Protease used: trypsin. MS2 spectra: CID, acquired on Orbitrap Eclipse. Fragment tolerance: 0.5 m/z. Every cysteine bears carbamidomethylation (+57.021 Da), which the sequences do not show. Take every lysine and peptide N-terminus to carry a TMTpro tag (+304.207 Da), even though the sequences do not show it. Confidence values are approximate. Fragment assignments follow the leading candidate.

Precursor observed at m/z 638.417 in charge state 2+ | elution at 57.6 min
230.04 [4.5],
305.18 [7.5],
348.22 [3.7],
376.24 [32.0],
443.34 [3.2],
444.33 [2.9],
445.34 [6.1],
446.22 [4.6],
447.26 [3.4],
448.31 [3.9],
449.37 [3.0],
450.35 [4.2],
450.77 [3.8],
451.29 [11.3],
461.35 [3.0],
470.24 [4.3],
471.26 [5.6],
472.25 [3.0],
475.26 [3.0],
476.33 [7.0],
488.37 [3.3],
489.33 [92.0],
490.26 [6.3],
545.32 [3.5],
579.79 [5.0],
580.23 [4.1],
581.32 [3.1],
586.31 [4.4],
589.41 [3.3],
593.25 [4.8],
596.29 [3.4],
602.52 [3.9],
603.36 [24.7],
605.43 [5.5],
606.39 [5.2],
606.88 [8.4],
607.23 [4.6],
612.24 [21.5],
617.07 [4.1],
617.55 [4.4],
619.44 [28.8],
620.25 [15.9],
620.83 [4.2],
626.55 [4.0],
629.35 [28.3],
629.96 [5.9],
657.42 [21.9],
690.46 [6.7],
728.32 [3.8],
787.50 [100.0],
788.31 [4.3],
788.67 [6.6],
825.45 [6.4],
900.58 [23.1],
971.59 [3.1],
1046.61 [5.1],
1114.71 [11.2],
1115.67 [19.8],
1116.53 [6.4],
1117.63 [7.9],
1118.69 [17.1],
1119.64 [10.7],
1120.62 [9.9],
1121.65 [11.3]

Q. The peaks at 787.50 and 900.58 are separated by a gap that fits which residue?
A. They sit 113.08 apart, and that matches leucine or isoleucine (L/I) (residue mass 113.08).

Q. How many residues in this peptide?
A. 7 residues long.

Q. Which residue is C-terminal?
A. Lysine (K)

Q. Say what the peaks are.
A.
451.29: y1
619.44: y3
690.46: y4
787.50: y5
900.58: y6
450.77: y6^2
376.24: b1
489.33: b2
586.31: b3
657.42: b4
825.45: b6
471.26: b2-18
348.22: a1
461.35: a2
629.35: parent-18^2
490.26: b2+i
788.31: y5+i

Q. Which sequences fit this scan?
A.
1. ALPAPAK | 0.99

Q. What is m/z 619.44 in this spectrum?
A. m/z 619.44 is due to y3, that is, the last 3 residues (PAK), charge 1+.

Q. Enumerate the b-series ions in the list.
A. b1, b2, b3, b4 and b6.